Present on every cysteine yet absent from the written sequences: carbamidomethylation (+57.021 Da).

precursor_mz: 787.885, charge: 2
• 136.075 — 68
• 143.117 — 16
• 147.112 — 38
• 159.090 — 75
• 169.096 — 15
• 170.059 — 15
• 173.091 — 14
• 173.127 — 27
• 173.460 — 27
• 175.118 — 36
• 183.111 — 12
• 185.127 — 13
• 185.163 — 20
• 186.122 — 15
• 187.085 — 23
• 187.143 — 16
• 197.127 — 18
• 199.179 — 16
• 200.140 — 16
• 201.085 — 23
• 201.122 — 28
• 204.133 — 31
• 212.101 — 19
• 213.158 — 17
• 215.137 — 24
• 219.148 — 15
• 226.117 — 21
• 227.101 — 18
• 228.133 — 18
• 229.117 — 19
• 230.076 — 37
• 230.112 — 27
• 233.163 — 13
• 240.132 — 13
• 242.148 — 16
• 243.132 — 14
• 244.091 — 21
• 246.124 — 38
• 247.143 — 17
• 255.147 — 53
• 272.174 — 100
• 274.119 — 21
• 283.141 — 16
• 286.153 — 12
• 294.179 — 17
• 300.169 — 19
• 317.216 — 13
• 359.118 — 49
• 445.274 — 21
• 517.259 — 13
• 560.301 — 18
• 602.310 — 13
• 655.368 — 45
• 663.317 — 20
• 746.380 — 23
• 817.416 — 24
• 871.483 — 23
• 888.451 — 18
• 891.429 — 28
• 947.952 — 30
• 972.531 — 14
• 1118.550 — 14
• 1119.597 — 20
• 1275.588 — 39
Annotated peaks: y1 = 147.11 | imm W = 159.09 | y2-H2O = 186.12 | y2 = 204.13 | a2 = 272.17 | b2 = 300.17 | y3 = 317.22 | y4 = 445.27 | y5 = 560.30 | y6 = 746.38 | y7 = 817.42 | y8 = 888.45 | y12 = 1275.59
Putative peptide: WLGDNTAAWDQLGK [high, 99%]
Modifications: none
Explained intensity: 28%
Bond coverage: 9 of 13
Precursor neutral mass: 1573.755 Da
Termini: one end was not made by the enzyme

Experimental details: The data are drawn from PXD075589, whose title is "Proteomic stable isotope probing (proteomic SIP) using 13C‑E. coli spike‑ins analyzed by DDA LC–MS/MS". Sample conditions: organism: mouse gut microbiome with Escherichia coli spike-in; material: feces peptides spiked with E. coli peptides; treatment: 13C-labeled E. coli peptide spike-in; dose: 50 atom% 13C. Digestion protease: trypsin. MS/MS on Orbitrap Fusion, fragmentation by HCD.